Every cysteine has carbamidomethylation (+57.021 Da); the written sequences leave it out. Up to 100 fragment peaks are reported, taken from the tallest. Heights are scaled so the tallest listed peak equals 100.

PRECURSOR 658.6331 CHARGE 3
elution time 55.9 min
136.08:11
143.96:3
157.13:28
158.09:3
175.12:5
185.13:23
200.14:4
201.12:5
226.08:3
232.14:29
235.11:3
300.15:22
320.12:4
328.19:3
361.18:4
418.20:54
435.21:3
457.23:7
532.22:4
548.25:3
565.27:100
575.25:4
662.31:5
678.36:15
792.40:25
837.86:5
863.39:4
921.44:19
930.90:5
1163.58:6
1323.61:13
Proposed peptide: IADFGM(ox)CK(gg)ENIFGEGR (99%)
Mods: oxidation on M6 and a diglycine remnant of ubiquitin on K8
Monoisotopic mass: 1972.8771 Da
Precursor mass error: +0.2 ppm
Explained intensity: 88%
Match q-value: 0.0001
Taxon: Mus musculus
Precursor neutral mass: 1972.877 Da
Order not shown by the fragments: F4-M6
Peak annotations: y5 565.27; y4 418.20; y2 232.14; a2 157.13; y7 792.40; b2 185.13; b3 300.15; y8 921.44; y6 678.36; y10 1323.61; y9 1163.58; y13++ 837.86; y15++ 930.90; y1 175.12; y10++ 662.31; y3 361.18; int. DFG 320.12; int. CK(gg)E 532.22; y5-NH3 548.25; y1-NH3 158.09

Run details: The sample is from Mus musculus. Experimental condition: material: macrophages; treatment: interleukin-4; extract: K-ε-GG ubiquitin remnant peptide enrichment. The protease used was trypsin. The instrument was Q Exactive, and the fragmentation method was HCD.